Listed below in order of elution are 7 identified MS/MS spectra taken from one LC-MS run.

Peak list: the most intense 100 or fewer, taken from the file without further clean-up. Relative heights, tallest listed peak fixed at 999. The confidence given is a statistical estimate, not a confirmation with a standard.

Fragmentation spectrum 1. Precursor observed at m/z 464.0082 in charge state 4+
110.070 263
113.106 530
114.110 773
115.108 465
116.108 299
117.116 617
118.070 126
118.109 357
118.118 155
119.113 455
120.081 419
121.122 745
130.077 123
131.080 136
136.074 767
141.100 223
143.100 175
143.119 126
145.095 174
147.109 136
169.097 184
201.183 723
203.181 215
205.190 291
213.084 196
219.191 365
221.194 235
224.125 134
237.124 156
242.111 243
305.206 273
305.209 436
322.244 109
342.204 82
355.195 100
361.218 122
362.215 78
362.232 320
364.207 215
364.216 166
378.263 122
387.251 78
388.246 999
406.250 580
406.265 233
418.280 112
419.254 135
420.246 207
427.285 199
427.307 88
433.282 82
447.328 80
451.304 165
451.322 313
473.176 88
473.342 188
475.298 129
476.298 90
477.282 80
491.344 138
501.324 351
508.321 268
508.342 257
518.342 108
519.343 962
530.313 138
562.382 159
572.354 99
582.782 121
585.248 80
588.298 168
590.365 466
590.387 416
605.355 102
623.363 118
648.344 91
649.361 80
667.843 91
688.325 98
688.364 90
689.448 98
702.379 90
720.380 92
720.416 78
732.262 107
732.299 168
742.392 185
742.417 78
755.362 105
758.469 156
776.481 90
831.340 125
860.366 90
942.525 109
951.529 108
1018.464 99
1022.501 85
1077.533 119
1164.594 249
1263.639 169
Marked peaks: 451.32 = y1; 508.34 = y2; 742.39 = y4; 1077.53 = y7; 1164.59 = y8; 582.78 = y8++; 1263.64 = y9; 667.84 = y10++; 406.27 = b1; 519.34 = b2; 590.39 = b3; 689.45 = b4; 776.48 = b5; 501.32 = b2-H2O; 572.35 = b3-H2O; 758.47 = b5-H2O; 378.26 = a1; 491.34 = a2; 562.38 = a3; 136.07 = imm(Y); 305.21 = whole tag; 113.11 = reporter ion; 114.11 = reporter ion; 115.11 = reporter ion; 116.11 = reporter ion; 117.12 = reporter ion; 118.11 = reporter ion; 118.12 = reporter ion; 119.11 = reporter ion; 121.12 = reporter ion
Interpretation: (itraq8)-TLAVSATYPDGK(itraq8) and a sodium ion in place of a proton (+21.982 Da), position not fixed by the fragments, 90%

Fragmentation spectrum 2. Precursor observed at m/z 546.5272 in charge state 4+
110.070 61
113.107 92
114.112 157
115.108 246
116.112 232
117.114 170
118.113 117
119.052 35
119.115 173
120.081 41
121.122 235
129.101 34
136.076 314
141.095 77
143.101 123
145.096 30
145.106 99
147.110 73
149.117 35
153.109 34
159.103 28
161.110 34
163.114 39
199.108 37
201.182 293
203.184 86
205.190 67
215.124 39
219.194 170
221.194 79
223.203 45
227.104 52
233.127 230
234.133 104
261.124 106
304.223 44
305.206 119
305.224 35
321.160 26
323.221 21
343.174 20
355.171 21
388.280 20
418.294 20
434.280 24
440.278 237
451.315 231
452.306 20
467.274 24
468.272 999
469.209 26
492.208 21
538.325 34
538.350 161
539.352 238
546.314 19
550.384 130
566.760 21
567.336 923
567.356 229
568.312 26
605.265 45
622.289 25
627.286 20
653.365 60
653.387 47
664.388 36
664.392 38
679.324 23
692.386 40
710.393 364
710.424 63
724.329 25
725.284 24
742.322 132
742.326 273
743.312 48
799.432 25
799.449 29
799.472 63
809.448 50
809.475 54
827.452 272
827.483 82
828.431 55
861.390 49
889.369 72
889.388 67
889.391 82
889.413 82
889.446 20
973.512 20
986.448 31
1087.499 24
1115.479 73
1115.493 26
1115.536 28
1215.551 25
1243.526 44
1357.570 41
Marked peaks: 451.32 = y1; 550.38 = y2; 627.29 = b5; 742.33 = b6; 889.39 = b7; 986.45 = b8; 1115.49 = b9; 1243.53 = b10; 622.29 = b10++; 1357.57 = b11; 679.32 = b11++; 434.28 = y1-NH3; 809.48 = y4-NH3; 724.33 = b6-H2O; 725.28 = b6-NH3; 861.39 = a7; 1087.50 = a9; 1215.55 = a10; 110.07 = imm(H); 136.08 = imm(Y); 305.21 = whole tag; 113.11 = reporter ion; 114.11 = reporter ion; 115.11 = reporter ion; 116.11 = reporter ion; 117.11 = reporter ion; 118.11 = reporter ion; 119.12 = reporter ion; 121.12 = reporter ion
Interpretation: HFRGEDFPEQNYIVK(itraq8), 90%

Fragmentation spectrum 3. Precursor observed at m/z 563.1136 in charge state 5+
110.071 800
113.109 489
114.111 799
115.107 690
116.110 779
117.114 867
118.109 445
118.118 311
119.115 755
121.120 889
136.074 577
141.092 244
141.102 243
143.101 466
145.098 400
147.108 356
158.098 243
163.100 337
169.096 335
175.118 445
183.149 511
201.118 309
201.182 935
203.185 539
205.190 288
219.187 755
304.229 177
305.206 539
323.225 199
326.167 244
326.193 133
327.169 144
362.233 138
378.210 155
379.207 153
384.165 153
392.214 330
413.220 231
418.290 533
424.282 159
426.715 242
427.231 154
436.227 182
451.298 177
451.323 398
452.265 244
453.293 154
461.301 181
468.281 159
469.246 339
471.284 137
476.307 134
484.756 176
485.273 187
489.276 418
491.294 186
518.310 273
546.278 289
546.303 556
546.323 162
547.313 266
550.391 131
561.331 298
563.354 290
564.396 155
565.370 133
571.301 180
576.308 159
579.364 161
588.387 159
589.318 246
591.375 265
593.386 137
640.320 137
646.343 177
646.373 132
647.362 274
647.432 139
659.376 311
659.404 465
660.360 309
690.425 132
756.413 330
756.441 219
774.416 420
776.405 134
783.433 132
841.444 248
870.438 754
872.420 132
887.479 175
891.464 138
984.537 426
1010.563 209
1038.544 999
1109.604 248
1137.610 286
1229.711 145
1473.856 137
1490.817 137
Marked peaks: 175.12 = y1; 489.28 = y5; 546.30 = y6; 659.38 = y7; 774.42 = y8; 887.48 = y9; 984.54 = y10; 1473.86 = y12; 452.27 = b1; 589.32 = b2; 646.37 = b3; 783.43 = b4; 392.21 = b4++; 870.44 = b5; 1038.54 = b7; 1137.61 = b8; 158.10 = y1-NH3; 471.28 = y5-H2O; 756.41 = y8-H2O; 379.21 = y8-NH3++; 426.72 = b5-H2O++; 660.36 = b10-H2O++; 1010.56 = b14-NH3++; 424.28 = a1; 561.33 = a2; 1109.60 = a8; 326.17 = int PID; 468.28 = int PAVVT; 591.38 = int TGK(itraq8); 110.07 = imm(H); 305.21 = whole tag; 113.11 = reporter ion; 114.11 = reporter ion; 115.11 = reporter ion; 116.11 = reporter ion; 117.11 = reporter ion; 118.11 = reporter ion; 118.12 = reporter ion; 119.12 = reporter ion; 121.12 = reporter ion; 547.31 = y6 iso1
Interpretation: (itraq8)-FHGHSPAVVTGK(itraq8)PIDLGGSLGR at M+1, 99%

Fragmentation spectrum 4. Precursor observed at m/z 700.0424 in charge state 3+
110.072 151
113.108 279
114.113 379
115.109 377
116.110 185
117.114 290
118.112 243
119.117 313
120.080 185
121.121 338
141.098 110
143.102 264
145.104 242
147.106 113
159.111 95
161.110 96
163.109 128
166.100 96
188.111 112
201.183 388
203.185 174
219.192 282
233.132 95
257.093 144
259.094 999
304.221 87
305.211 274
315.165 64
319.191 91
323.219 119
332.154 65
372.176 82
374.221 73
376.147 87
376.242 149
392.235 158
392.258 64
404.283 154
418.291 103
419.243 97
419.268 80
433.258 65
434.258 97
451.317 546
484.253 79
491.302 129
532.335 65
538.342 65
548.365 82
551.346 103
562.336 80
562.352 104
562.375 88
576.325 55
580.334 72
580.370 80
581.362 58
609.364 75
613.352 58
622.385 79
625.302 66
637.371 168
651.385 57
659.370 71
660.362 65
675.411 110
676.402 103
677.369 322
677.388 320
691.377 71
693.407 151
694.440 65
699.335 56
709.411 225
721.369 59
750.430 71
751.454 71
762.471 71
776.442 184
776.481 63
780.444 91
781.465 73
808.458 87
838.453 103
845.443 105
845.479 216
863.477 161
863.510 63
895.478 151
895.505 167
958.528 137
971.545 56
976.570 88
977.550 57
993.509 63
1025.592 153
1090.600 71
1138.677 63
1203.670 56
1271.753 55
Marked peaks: 451.32 = y1; 580.37 = y2; 659.37 = y9++; 404.28 = b1; 551.35 = b2; 622.39 = b3; 693.41 = b4; 780.44 = b5; 562.35 = y2-H2O; 676.40 = y3-NH3; 1203.67 = y8-NH3; 838.45 = y13-H2O++; 675.41 = b4-H2O; 762.47 = b5-H2O; 305.21 = whole tag; 113.11 = reporter ion; 114.11 = reporter ion; 115.11 = reporter ion; 116.11 = reporter ion; 117.11 = reporter ion; 118.11 = reporter ion; 119.12 = reporter ion; 121.12 = reporter ion
Interpretation: (itraq8)-VFAASPPDSVELEK(itraq8) at M+1, 98%

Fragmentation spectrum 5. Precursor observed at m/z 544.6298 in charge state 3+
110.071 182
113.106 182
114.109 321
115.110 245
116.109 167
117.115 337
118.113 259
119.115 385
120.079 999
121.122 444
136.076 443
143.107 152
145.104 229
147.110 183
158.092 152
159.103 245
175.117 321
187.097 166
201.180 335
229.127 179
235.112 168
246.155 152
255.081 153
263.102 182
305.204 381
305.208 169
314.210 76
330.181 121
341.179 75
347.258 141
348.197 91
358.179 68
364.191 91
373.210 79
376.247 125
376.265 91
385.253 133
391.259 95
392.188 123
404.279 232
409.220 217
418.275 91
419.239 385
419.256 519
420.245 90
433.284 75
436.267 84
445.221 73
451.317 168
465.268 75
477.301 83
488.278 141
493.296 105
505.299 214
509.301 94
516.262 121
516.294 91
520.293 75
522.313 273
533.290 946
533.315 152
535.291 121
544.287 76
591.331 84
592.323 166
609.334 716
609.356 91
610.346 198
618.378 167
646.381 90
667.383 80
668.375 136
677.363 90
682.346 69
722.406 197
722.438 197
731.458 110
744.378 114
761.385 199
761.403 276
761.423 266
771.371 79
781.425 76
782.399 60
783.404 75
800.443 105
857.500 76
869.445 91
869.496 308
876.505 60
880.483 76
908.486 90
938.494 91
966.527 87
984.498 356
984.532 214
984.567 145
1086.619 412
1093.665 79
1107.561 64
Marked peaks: 175.12 = y1; 246.16 = y2; 409.22 = y3; 522.31 = y4; 609.33 = y5; 722.41 = y6; 869.50 = y7; 984.50 = y8; 419.26 = b1; 533.29 = b2; 646.38 = b3; 761.40 = b4; 908.49 = b5; 158.09 = y1-NH3; 229.13 = y2-NH3; 392.19 = y3-NH3; 591.33 = y5-H2O; 592.32 = y5-NH3; 966.53 = y8-H2O; 516.26 = b2-NH3; 744.38 = b4-NH3; 391.26 = a1; 505.30 = a2; 618.38 = a3; 880.48 = a5; 235.11 = int YA; 263.10 = int DF; 314.21 = int LSL; 330.18 = int FLS-H2O; 348.20 = int FLS; 364.19 = int SLY; 136.08 = imm(Y); 305.21 = whole tag; 113.11 = reporter ion; 114.11 = reporter ion; 115.11 = reporter ion; 116.11 = reporter ion; 117.12 = reporter ion; 118.11 = reporter ion; 119.12 = reporter ion; 121.12 = reporter ion; 610.35 = y5 iso1
Interpretation: (itraq8)-NNIDFLSLYAR at M+2, 99%

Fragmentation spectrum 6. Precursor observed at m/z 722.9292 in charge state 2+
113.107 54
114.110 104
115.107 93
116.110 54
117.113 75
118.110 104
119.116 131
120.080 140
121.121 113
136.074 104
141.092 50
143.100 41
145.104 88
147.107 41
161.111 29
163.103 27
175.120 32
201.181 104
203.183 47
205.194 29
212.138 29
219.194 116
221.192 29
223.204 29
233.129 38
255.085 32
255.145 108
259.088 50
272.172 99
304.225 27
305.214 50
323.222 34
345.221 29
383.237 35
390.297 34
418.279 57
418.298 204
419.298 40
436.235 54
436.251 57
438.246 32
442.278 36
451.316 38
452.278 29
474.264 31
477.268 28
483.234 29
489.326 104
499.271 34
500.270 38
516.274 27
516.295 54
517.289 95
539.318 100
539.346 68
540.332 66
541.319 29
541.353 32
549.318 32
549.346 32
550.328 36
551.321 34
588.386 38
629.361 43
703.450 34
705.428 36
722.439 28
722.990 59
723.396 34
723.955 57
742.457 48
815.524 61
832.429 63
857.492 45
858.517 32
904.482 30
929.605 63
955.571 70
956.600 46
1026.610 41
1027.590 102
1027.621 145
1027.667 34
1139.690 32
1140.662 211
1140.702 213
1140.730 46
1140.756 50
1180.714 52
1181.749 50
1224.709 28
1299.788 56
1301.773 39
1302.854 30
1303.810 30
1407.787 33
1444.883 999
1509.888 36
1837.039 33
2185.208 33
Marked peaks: 175.12 = y1; 272.17 = y2; 516.30 = y4; 629.36 = y5; 742.46 = y6; 955.57 = y8; 1026.61 = y9; 418.30 = b1; 489.33 = b2; 588.39 = b3; 815.52 = b5; 255.15 = y2-NH3; 499.27 = y4-NH3; 390.30 = a1; 305.21 = whole tag; 113.11 = reporter ion; 114.11 = reporter ion; 115.11 = reporter ion; 116.11 = reporter ion; 117.11 = reporter ion; 118.11 = reporter ion; 119.12 = reporter ion; 121.12 = reporter ion; 419.30 = b1 iso1; 500.27 = y4-NH3 iso1; 1027.62 = y9 iso1
Interpretation: (itraq8)-LAVNLIPFPR at M+1, 90%

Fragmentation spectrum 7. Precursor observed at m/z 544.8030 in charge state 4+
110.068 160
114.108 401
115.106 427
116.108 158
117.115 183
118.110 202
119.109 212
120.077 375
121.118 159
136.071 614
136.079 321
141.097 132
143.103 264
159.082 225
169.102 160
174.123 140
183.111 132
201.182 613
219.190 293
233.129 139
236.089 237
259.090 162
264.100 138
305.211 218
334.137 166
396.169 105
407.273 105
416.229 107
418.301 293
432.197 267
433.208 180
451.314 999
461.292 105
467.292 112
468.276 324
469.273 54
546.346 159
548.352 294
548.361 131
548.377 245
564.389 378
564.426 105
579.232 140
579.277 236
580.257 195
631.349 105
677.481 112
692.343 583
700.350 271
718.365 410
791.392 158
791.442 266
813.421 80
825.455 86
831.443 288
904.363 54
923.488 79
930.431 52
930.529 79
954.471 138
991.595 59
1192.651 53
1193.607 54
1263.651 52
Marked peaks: 451.31 = y1; 548.38 = y2; 468.28 = b1; 631.35 = b2; 718.37 = b3; 831.44 = b4; 930.53 = b5; 1192.65 = b7; 1263.65 = b8; 700.35 = b3-H2O; 813.42 = b4-H2O; 334.14 = int FDA; 433.21 = int VFDA; 136.08 = imm(Y); 305.21 = whole tag; 114.11 = reporter ion; 115.11 = reporter ion; 116.11 = reporter ion; 117.12 = reporter ion; 118.11 = reporter ion; 119.11 = reporter ion; 121.12 = reporter ion; 469.27 = b1 iso1
Interpretation: (itraq8)-YYSLVFDAVYTPK(itraq8) at M+2, 99%

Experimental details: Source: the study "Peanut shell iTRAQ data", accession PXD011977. The sample material stems from Arachis hypogaea. Proteins were proteolysed with trypsin. Spectra from TripleTOF 5600.